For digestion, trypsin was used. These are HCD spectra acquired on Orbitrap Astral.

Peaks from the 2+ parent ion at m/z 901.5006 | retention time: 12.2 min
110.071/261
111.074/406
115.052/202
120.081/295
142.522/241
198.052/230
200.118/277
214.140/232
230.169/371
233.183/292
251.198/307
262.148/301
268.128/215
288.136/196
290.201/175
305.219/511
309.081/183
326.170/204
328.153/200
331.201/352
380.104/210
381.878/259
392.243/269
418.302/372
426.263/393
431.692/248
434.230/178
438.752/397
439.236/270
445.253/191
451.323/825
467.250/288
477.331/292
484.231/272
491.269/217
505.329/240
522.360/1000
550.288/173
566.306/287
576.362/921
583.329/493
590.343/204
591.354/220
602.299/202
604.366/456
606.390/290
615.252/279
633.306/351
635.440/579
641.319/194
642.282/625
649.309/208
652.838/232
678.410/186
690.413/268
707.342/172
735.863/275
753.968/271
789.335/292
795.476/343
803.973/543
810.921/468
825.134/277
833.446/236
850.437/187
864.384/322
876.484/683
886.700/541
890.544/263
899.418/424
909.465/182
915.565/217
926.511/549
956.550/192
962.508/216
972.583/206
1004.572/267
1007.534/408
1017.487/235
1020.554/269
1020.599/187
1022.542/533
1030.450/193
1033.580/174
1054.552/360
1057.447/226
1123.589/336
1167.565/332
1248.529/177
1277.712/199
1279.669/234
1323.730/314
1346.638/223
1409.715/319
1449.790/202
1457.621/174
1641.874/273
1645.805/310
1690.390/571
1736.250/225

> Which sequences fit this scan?
[TMTpro]-SLANWMC[Carbamidomethyl]LAK[TMTpro] [high]

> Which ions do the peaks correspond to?
392.24 b1+, 451.32 y1+, 477.33 a2+, 505.33 b2+, 522.36 y2+, 576.36 b3+, 635.44 y3+, 690.41 b4+, 795.48 y4+, 876.48 b5+, 926.51 y5+, 1007.53 b6+, 1167.57 b7+